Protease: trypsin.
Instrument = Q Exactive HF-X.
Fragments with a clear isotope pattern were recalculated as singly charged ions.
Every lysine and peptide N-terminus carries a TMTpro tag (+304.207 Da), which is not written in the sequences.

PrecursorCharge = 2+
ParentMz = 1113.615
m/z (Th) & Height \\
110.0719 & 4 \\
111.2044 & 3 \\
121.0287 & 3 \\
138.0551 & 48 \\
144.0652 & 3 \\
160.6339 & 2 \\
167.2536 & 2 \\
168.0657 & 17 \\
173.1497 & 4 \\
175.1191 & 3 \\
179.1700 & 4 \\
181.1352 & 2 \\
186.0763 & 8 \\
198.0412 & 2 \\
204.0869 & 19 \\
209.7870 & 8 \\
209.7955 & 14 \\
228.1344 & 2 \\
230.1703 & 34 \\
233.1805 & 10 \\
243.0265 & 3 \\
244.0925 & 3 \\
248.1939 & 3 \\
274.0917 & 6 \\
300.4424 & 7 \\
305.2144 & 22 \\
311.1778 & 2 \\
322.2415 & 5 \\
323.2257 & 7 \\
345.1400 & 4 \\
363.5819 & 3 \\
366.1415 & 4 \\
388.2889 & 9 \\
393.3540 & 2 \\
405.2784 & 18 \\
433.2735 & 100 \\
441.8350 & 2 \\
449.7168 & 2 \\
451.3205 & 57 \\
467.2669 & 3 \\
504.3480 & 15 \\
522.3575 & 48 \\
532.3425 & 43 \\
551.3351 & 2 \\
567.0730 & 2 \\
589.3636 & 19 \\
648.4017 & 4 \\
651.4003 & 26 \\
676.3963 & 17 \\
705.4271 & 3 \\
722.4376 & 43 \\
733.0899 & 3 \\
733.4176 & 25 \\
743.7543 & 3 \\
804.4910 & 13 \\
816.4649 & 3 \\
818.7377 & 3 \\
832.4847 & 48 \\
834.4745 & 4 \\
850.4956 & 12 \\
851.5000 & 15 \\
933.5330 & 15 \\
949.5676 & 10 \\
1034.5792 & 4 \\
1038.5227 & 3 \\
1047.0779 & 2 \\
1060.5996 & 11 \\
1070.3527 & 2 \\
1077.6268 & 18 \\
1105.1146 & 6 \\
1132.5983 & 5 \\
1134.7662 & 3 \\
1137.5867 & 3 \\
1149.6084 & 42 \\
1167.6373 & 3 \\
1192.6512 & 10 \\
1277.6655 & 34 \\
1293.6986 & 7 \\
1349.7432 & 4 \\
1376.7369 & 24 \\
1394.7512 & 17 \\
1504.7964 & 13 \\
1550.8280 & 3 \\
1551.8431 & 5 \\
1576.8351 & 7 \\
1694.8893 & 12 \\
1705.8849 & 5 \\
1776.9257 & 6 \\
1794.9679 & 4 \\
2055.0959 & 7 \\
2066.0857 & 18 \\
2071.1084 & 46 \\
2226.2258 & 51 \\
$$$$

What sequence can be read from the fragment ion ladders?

In neutral form, the 2+ precursor at m/z 1113.615 has a mass of 2225.215 Da.

Here is the y series, read from the C-terminus and starting from water plus a proton (19.018):
y1 451.3205: +432.3027 = K(+304.21)
y2 522.3575: +71.0370 = A
y3 651.4003: +129.0428 = E
y4 722.4376: +71.0373 = A
y5 850.4956: +128.0580 = Q
y6 949.5676: +99.0720 = V
y7 1077.6268: +128.0592 = Q
y8 1192.6512: +115.0244 = D
y9 1293.6986: +101.0474 = T
y10 1394.7512: +101.0526 = T
y12 1550.8280: +156.0768 = a gap, perhaps G + V
y14 1694.8893: +144.0613 = a gap, perhaps G + S
From the end of the y ladder to the whole peptide (MH+): 531.33 = a gap, perhaps A + R, or L/I + N, or Q + V, after taking off the terminal +304.21

b-ion series, N-terminus onward, starting at 1.007 (a proton):
b1 433.2735: +432.2662 = Q with the terminal +304.21
b2 532.3425: +99.0690 = V
b3 589.3636: +57.0211 = G
b4 676.3963: +87.0327 = S
b5 733.4176: +57.0213 = G
b6 832.4847: +99.0671 = V
b7 933.5330: +101.0483 = T
b8 1034.5792: +101.0462 = T
b9 1149.6084: +115.0292 = D
b10 1277.6655: +128.0571 = Q
b11 1376.7369: +99.0714 = V
b12 1504.7964: +128.0595 = Q

Answer: the peptide is QVGSGVTTDQVQAEAK, with calculated mass 2225.215 Da.

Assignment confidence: 99%
Explained peaks:
QV internal 228.1344
DQ internal 244.0925
cleaved tag 305.2144
TDQ internal 345.1400
a1 405.2784
b1 433.2735
y1 451.3205
a2 504.3480
y2 522.3575
b2 532.3425
b3 589.3636
a4 648.4017
y3 651.4003
b4 676.3963
a5 705.4271
y4 722.4376
b5 733.4176
a6 804.4910
b6 832.4847
y5 850.4956
b7 933.5330
y6 949.5676
b8 1034.5792
y7-NH3 1060.5996
y7 1077.6268
b9 1149.6084
y8 1192.6512
b10 1277.6655
y9 1293.6986
b11 1376.7369
y10 1394.7512
b12 1504.7964
y12 1550.8280
y12 isotope 1551.8431
y14 1694.8893
y15-NH3 1776.9257
parent 2226.2258